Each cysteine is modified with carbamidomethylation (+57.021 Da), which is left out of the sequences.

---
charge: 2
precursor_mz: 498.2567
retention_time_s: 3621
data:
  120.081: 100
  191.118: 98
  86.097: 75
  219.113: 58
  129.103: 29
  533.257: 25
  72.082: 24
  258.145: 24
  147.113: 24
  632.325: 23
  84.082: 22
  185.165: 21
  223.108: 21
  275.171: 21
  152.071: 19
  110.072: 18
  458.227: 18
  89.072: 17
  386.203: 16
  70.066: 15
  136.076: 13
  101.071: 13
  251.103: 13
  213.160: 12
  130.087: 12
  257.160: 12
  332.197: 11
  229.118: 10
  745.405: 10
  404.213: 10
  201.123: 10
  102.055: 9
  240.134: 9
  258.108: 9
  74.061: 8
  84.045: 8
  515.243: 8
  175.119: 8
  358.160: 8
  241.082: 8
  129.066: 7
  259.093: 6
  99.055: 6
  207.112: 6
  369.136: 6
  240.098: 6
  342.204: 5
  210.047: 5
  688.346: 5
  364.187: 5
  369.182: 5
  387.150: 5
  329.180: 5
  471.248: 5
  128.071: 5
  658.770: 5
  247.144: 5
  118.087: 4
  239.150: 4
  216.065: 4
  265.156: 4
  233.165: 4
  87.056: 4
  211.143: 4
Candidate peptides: {"YSLTTPADK": 0.90}
Molecular formula: C44H70N10O16
Mass error: +1.7 ppm
Share of listed intensity explained: 27%
Bonds covered: 3 of 8
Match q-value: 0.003
Protein match: RING-type domain-containing protein (CELE_T20F5.6, P91482)
Protein positions: 170-178
Organism: Caenorhabditis elegans
Assigned peaks:
- imm P, 70.066
- imm T, 74.061
- imm K-17, 84.082
- imm L/I, 86.097
- y1-18, 129.103
- y1-17, 130.087
- imm Y, 136.076
- y1, 147.113
- a2, 223.108
- b2, 251.103
- b3, 364.187
- y6, 632.325
- y7, 745.405

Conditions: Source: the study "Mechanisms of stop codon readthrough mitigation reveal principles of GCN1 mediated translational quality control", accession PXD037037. Species in the dataset: Caenorhabditis elegans and Homo sapiens. Proteolysis: trypsin. Setup: Q Exactive HF, HCD.